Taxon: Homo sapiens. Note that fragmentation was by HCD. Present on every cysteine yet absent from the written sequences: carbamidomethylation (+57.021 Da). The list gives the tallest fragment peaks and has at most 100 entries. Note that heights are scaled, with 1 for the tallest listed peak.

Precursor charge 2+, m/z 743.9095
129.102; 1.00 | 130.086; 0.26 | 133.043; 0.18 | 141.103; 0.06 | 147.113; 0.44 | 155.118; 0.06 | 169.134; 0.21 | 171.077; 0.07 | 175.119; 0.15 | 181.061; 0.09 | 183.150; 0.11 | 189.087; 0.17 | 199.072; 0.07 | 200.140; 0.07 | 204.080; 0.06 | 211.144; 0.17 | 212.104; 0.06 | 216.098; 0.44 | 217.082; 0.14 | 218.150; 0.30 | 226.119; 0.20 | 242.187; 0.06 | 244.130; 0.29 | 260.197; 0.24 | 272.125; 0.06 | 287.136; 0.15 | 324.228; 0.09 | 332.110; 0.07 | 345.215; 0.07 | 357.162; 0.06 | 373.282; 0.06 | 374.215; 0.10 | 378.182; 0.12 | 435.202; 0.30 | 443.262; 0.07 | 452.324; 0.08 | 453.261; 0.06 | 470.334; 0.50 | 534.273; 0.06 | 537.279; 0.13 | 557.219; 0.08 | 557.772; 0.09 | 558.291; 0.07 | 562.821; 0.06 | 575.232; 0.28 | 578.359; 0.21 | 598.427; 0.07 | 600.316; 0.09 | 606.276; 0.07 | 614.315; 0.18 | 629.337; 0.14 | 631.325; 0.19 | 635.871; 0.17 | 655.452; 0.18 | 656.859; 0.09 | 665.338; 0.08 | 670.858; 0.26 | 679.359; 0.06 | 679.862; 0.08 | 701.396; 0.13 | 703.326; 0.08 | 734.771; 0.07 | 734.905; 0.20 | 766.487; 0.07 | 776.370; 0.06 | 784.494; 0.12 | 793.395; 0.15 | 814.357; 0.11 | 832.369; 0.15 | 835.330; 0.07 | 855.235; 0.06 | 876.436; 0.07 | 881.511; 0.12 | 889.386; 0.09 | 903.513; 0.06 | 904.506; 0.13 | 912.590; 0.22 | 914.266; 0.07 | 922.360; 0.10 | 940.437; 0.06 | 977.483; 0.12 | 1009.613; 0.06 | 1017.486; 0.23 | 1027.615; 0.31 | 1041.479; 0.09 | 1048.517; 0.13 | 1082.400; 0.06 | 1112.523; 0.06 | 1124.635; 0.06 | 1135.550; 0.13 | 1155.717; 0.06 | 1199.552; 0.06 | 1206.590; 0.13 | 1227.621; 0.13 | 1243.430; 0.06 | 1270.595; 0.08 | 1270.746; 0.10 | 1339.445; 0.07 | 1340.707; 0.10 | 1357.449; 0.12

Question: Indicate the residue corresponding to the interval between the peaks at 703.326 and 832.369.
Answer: Difference 129.043, in line with glutamate (E) (residue mass 129.043).

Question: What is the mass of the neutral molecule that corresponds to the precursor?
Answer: (m/z − 1.00728) × 2 = 1485.804 Da.

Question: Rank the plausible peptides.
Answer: SEDKDKEGKPLLK [high, 99%]

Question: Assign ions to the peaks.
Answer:
  129.102 y1-18
  470.334 y4
  147.113 y1
  1027.615 y9
  244.130 internal DK
  575.232 b5
  670.858 b12^2
  130.086 y1-17
  260.197 y2
  1017.486 b9
  912.590 y8
  578.359 y10^2
  734.905 precursor-18^2
  655.452 y6
  614.315 b11^2
  211.144 internal PL
  189.087 a2
  635.871 y11^2
  832.369 b7
  217.082 b2
  1227.621 b11
  784.494 y7
  183.150 internal PL-28
  814.357 b7-18
  1270.746 y11
  1340.707 b12
  324.228 internal PLL
  889.386 b8
  557.772 b10^2
  452.324 y4-18
  703.326 b6
  557.219 b5-18
  598.427 y5
  766.487 y7-18
  332.110 b3
  443.262 internal KEGK
  199.072 b2-18
  1009.613 y9-18
  242.187 y2-18
  1155.717 y10
  373.282 y3

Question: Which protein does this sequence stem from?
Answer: Elongation factor 2 (EEF2, P13639), residues 325 to 337.

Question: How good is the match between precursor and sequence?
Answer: The error is +0.4 ppm, given a calculated m/z of 743.9092.

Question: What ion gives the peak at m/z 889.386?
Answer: Assignment for m/z 889.386: b8, i.e. the first 8 residues (SEDKDKEG), charge 1+.